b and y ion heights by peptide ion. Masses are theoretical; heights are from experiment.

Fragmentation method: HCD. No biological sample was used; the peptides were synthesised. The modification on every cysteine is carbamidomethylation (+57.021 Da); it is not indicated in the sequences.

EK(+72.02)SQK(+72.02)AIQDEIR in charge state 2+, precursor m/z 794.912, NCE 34
* 175.1190[373] = y1
* 288.2030[199] = y2
* 330.1660[246] = b2
* 417.1980[117] = b3
* 417.2456[204] = y3
* 532.2725[213] = y4
* 545.2566[36] = b4
* 660.3311[437] = y5
* 773.4152[472] = y6
* 844.4523[1000] = y7
* 1044.5684[529] = y8
* 1172.6270[227] = y9
* 1259.6591[946] = y10

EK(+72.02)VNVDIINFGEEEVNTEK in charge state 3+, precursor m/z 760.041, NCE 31
* 147.1128[838] = y1
* 246.1266[293] = y4++
* 295.6609[49] = y5++
* 321.6765[106] = b5++
* 330.1660[1000] = b2
* 377.2031[523] = y3
* 424.7034[84] = y7++
* 429.2344[535] = b3
* 435.7320[111] = b7++
* 491.2460[918] = y4
* 492.2740[149] = b8++
* 590.3144[327] = y5
* 642.3457[636] = b5
* 648.2911[163] = y11++
* 719.3570[213] = y6
* 757.3727[714] = b6
* 848.3996[341] = y7
* 870.4567[671] = b7
* 977.4422[283] = y8
* 983.5408[94] = b8
* 1034.4636[836] = y9
* 1097.5837[256] = b9
* 1181.5321[516] = y10
* 1295.5750[490] = y11
* 1408.6591[35] = y12

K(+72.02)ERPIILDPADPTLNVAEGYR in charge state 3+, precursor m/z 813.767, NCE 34
* 175.1190[130] = y1
* 330.1660[21] = b2
* 348.7056[17] = b5++
* 395.2037[112] = y3
* 405.2476[41] = b6++
* 486.2671[48] = b3
* 519.3031[74] = b8++
* 524.2463[34] = y4
* 560.2933[130] = y10++
* 595.2834[228] = y5
* 694.3519[143] = y6
* 696.4039[151] = b5
* 701.8517[34] = y13++
* 808.3948[320] = y7
* 809.4880[217] = b6
* 921.4789[231] = y8
* 922.5720[188] = b7
* 1022.5266[153] = y9
* 1037.5990[1000] = b8
* 1119.5793[769] = y10
* 1205.6888[121] = b10
* 1234.6062[169] = y11
* 1305.6433[50] = y12
* 1320.7158[398] = b11
* 1402.6962[57] = y13

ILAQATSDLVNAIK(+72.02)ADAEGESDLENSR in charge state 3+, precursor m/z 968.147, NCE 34
* 175.1190[95] = y1
* 227.1754[185] = b2
* 262.1510[117] = y2
* 298.2125[63] = b3
* 376.1939[253] = y3
* 426.2711[66] = b4
* 497.3082[82] = b5
* 505.2365[196] = y4
* 568.2467[14] = y10++
* 598.3559[49] = b6
* 618.3206[391] = y5
* 733.3475[167] = y6
* 796.8553[23] = y14++
* 800.4149[216] = b8
* 820.3795[440] = y7
* 913.4989[220] = b9
* 949.4221[190] = y8
* 1006.4436[1000] = y9
* 1012.5673[178] = b10
* 1126.6102[73] = b11
* 1135.4862[448] = y10
* 1197.6473[358] = b12
* 1206.5233[381] = y11
* 1310.7314[95] = b13
* 1321.5503[510] = y12
* 1392.5874[595] = y13
* 1592.7035[301] = y14
* 1705.7875[37] = y15
* 1890.8676[30] = y17

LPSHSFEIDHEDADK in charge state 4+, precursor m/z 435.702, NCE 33
* 147.1128[1000] = y1
* 167.0921[63] = y3++
* 211.1441[29] = b2
* 262.1397[551] = y2
* 277.1156[78] = y7+++
* 333.1768[290] = y3
* 357.6563[260] = y6++
* 415.1698[106] = y7++
* 448.2038[224] = y4
* 481.5443[187] = y12+++
* 510.5550[88] = y13+++
* 536.2331[84] = y9++
* 542.9059[134] = y14+++
* 577.2464[329] = y5
* 609.7673[75] = y10++
* 653.2833[221] = y11++
* 714.3053[447] = y6
* 721.8127[117] = y12++
* 765.3288[96] = y13++
* 829.3323[290] = y7
* 942.4163[177] = y8
* 1071.4589[165] = y9
* 1218.5273[132] = y10
* 1305.5593[181] = y11

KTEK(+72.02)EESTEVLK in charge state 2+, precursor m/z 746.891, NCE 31
* 147.1128[1000] = y1
* 230.1499[81] = b2
* 260.1969[829] = y2
* 359.1925[68] = b3
* 359.2653[152] = y3
* 503.2404[168] = b8++
* 567.7617[28] = b9++
* 567.7981[39] = y9++
* 589.3555[79] = y5
* 617.2959[137] = b10++
* 676.3876[254] = y6
* 688.3512[322] = b5
* 805.4302[144] = y7
* 817.3938[112] = b6
* 904.4258[76] = b7
* 934.4728[433] = y8
* 1134.5161[756] = b9
* 1233.5845[369] = b10
* 1263.6315[252] = y10
* 1346.6686[181] = b11
* 1364.6791[381] = y11